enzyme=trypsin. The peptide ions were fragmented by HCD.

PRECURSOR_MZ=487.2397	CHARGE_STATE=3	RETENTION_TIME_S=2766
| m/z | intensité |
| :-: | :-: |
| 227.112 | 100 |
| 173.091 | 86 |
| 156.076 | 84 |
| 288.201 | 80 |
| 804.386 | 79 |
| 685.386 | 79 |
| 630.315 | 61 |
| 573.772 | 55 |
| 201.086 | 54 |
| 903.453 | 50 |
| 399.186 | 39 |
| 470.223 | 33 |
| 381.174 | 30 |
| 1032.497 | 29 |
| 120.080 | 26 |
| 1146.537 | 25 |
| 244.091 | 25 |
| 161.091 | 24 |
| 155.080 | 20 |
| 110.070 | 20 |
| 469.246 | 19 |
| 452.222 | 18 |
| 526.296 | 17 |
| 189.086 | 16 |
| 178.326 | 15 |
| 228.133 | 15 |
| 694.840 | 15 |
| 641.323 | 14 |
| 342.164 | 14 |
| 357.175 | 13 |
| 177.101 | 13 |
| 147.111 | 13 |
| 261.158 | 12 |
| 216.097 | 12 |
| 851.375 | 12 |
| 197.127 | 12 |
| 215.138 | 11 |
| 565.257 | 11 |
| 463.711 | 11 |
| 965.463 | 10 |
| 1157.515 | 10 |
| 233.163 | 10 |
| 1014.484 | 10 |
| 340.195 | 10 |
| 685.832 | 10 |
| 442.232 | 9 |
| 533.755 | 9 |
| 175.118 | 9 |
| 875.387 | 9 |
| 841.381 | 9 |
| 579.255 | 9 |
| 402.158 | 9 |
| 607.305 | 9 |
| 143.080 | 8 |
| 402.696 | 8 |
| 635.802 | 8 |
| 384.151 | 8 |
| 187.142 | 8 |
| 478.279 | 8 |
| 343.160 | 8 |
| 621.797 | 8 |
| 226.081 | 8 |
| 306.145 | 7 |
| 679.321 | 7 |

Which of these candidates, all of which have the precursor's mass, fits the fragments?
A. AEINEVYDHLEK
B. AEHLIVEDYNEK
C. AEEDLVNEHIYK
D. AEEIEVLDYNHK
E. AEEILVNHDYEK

A, which is AEINEVYDHLEK. Matching b and y ions: 12 for A, 4 for B, 4 for C, 4 for D and 4 for E.

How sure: 0.99
Assignments: 147.111: y(1), 526.296: y(4), 641.323: y(5), 804.386: y(6), 402.696: y(6) 2+, 903.453: y(7), 1032.497: y(8), 1146.537: y(9), 573.772: y(9) 2+, 630.315: y(10) 2+, 694.840: y(11) 2+, 201.086: b(2), 1014.484: y(8)-H2O, 565.257: y(9)-NH3 2+, 621.797: y(10)-NH3 2+, 685.832: y(11)-H2O 2+, 173.091: a(2), 343.160: internal-NEV, 357.175: internal-EIN, 110.070: imm. H